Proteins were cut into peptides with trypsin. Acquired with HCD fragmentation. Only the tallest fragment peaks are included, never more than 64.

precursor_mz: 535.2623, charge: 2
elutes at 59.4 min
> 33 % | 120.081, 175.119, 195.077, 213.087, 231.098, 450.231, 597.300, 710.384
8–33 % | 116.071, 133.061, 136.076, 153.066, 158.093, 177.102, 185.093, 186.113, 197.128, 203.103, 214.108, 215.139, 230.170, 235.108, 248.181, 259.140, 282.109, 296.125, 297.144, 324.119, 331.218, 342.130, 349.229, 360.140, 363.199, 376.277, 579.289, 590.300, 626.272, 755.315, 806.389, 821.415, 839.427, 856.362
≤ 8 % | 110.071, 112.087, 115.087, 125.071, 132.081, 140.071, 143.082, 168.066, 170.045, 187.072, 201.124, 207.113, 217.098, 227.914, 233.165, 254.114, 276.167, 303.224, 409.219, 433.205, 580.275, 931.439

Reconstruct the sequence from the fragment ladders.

The neutral mass calculated from the precursor m/z 535.2623 and charge 2+ is 1068.510 Da.

Starting from water plus a proton (19.018), the y series reads from the C-terminus:
y1 175.119: +156.101 = R
y2 276.167: +101.048 = T
y3 363.199: +87.032 = S
y4 450.231: +87.032 = S
y5 597.300: +147.069 = F
y6 710.384: +113.084 = L/I
y7 839.427: +129.043 = E
From the last y ion to the whole peptide (MH+): 230.09 = tentatively E + T, or M + V, order unknown

b ladder, read from the N-terminal end, beginning with a proton (1.007):
b2 231.098: +230.091 = tentatively E + T, or M + V, order unknown
b3 360.140: +129.042 = E

From these steps alone: (230.091 Da)ELFSSTR. Any L could be I.

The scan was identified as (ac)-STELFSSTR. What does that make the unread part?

(ac)-ST weighs 230.090, for the gap of 230.091.
Whole peptide: calculated 1068.509 Da, measured 1068.510.

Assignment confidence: very high, 99%
Peak labels:
y5: 597.300
Imm-F: 120.081
b2-H2O: 213.087
y6: 710.384
y1: 175.119
y4: 450.231
b2: 231.098
a2: 203.103
b3-H2O: 342.130
y1-NH3: 158.093
y2-NH3: 259.140
y7: 839.427
b3: 360.140
y7-H2O: 821.415
y3: 363.199
internal FS: 235.108
y5-H2O: 579.289
internal FS-CO: 207.113
y5-NH3: 580.275
Imm-R-NH3: 112.087
y4-NH3: 433.205
internal FS-H2O: 217.098
y2: 276.167